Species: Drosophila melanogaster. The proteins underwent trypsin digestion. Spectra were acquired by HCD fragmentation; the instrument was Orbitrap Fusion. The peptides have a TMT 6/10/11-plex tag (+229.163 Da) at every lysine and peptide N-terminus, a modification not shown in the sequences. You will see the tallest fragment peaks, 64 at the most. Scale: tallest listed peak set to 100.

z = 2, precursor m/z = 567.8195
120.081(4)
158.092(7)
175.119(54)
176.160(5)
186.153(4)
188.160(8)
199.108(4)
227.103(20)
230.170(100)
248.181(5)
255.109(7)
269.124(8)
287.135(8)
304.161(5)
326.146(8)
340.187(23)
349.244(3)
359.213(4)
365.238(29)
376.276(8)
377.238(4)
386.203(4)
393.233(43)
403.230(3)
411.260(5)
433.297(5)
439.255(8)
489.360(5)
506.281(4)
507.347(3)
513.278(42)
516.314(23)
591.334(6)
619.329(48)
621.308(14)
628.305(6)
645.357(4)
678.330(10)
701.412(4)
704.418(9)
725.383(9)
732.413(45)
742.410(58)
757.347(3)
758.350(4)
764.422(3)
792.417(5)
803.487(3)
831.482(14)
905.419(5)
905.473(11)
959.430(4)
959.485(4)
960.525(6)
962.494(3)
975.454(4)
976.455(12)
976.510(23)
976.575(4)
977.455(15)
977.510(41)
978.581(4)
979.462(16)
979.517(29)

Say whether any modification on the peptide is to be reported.
No modification to report.

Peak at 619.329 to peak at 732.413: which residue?
The gap is 113.084, which matches leucine or isoleucine (L/I), residue mass 113.084.

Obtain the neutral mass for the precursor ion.
1133.624 Da, calculated as (m/z − 1.00728) × 2.

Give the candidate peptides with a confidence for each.
#1 YPELVER, 0.99

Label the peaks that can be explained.
y1-NH3 (158.092), y1 (175.119), int PE-CO (199.108), int PE (227.103), tag ion (230.170), y2-NH3 (287.135), y2 (304.161), int PEL (340.187), a1 (365.238), y3-NH3 (386.203), b1 (393.233), y3 (403.230), int PELV (439.255), y4 (516.314), a3 (591.334), b3 (619.329), y5 (645.357), a4 (704.418), y6-NH3 (725.383), b4 (732.413), y6 (742.410), a5 (803.487), b5 (831.482), b6 (960.525)

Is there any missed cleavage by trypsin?
No.

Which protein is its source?
sn-1-specific diacylglycerol lipase ABHD11 (CG2059-RA, C1C597), residues 142 to 148; the same sequence is also encoded elsewhere (other genes: 2).

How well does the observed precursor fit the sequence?
Calculation gives m/z 567.8215, hence an error of -3.4 ppm.

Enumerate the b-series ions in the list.
b1, b3, b4, b5 and b6.